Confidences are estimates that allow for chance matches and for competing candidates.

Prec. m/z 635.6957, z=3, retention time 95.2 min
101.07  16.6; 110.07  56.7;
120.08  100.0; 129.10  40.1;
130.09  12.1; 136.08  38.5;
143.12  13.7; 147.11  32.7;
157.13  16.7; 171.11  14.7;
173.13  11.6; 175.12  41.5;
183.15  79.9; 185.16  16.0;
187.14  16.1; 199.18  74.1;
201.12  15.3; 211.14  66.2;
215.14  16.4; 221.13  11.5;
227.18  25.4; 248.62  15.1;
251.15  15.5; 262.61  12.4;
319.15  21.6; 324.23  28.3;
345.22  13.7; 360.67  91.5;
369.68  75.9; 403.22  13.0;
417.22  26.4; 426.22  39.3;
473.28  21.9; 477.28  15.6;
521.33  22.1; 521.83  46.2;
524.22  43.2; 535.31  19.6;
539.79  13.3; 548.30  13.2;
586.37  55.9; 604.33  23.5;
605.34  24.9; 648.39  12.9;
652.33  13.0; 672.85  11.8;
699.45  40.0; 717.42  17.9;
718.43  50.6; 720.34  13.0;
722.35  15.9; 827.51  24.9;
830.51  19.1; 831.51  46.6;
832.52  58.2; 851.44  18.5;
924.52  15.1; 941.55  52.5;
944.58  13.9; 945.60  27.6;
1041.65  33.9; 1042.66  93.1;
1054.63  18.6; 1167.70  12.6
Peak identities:
  175.12 y1
  345.22 y3
  473.28 y4
  586.37 y5
  699.45 y6
  827.51 y7
  941.55 y8
  1054.63 y9
  524.22 b4
  262.61 b4++
  319.15 b5++
  369.68 b6++
  851.44 b7
  426.22 b7++
  539.79 b9++
  924.52 y8-NH3
  720.34 b6-H2O
  360.67 b6-H2O++
  417.22 b7-H2O++
  101.07 imm(Q)
  110.07 imm(H)
Proposed peptides:
#1 (+27.99)-RDSHLTLLNQLLQGLR (70%)
#2 RDS(+27.99)HLTLLNQLLQGLR (5%)
#3 another sequence or form (25%)

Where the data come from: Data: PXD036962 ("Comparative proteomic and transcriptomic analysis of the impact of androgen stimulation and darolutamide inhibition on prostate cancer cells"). The origin of the sample is Homo sapiens. Experimental condition: strain: VCaP; material: prostate cancer cell line. enzyme=trypsin. Peptides were fragmented with HCD and the spectra were recorded on Q Exactive Plus.